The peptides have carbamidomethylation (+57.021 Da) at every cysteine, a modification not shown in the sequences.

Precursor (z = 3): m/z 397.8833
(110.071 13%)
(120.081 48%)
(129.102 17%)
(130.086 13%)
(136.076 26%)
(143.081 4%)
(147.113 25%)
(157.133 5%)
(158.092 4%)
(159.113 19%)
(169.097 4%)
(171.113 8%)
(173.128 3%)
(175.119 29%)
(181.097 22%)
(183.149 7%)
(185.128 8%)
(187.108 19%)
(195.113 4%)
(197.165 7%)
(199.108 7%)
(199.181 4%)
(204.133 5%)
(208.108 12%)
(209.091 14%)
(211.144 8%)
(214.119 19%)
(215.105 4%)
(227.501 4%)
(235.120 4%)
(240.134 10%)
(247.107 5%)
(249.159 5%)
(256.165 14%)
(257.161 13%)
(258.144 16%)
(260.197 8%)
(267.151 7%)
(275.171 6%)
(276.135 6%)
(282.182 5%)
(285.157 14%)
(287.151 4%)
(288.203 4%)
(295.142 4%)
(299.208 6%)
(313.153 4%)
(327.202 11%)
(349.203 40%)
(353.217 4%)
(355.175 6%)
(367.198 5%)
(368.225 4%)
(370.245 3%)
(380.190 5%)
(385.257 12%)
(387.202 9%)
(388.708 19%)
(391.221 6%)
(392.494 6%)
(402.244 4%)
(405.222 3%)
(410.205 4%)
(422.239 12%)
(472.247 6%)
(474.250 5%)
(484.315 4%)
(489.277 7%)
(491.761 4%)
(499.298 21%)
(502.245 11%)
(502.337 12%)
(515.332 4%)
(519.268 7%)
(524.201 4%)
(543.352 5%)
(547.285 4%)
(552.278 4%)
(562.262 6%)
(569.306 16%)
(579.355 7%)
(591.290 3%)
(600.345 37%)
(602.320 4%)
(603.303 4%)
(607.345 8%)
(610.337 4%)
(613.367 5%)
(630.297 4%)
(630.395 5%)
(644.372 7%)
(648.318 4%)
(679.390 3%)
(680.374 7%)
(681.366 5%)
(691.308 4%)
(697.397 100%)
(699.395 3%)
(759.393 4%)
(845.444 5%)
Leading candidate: FREEEQLLK (strong)
Formula: C53H86N14O17 | Error: -1.2 ppm | Intensity explained: 14% | Cleavages seen: 4 of 8 | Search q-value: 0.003 | Organism: Bos taurus | Precursor neutral mass: 1190.628 Da
Fragment ions: y1 (147.113) | y2 (260.197) | b4 (562.262) | b5 (691.308) | y1-H2O (129.102) | y1-NH3 (130.086) | y4-NH3 (484.315) | b2-NH3 (287.151) | b3-H2O^2+ (208.108) | a3 (405.222) | imm. F (120.081)

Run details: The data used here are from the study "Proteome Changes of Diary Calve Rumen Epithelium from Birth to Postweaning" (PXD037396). Sample organism: Bos taurus. Rumen epithelium ground in liquid nitrogen, lysed in urea buffer, reduced, alkylated, acetone precipitated, trypsin digested and C18 desalted. Label-free nanoLC-MS/MS on a C18 column with a Q Exactive HF, data-dependent top-40 HCD. Sample conditions: strain: Holstein; material: rumen epithelium. Peptides were produced with trypsin as the protease. The measurements used Q Exactive HF as the mass spectrometer and HCD for fragmentation.